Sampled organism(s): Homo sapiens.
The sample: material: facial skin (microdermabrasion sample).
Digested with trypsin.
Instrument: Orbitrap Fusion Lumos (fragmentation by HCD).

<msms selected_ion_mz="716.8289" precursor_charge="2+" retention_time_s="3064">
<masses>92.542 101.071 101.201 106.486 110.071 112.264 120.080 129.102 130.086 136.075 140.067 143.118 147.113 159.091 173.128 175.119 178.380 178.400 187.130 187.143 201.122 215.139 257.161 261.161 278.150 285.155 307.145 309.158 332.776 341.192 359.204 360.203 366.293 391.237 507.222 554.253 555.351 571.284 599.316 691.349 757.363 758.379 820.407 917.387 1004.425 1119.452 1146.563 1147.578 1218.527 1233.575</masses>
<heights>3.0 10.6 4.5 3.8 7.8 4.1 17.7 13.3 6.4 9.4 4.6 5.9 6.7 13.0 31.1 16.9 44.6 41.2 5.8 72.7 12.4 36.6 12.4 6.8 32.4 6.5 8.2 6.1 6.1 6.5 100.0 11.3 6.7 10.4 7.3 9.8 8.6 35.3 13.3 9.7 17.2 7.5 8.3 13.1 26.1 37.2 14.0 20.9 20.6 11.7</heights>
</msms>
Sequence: TLVDSC(cam)WPDPSR
Match probability: 0.99
Chemical formula: C61H93N17O21S
Monoisotopic mass: 1431.6453 Da
Error: -1.4 ppm
Explained intensity: 48%
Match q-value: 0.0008
Protein: Arylsulfatase F (ARSF, P54793)
Species: Homo sapiens
Neutral mass: 1431.643 Da
Peptide ends: one end was not made by the enzyme
Residues the ladder does not order: T1-L2, P8-D9, P10-S11
Identified fragments: 359.204 y3, 187.143 a2, 1119.452 y9, 215.139 b2, 571.284 y5, 1004.425 y8, 1218.527 y10, 757.363 y6, 175.119 y1, 917.387 y7, 159.091 imm. W, 554.253 y5-NH3, 341.192 y3-H2O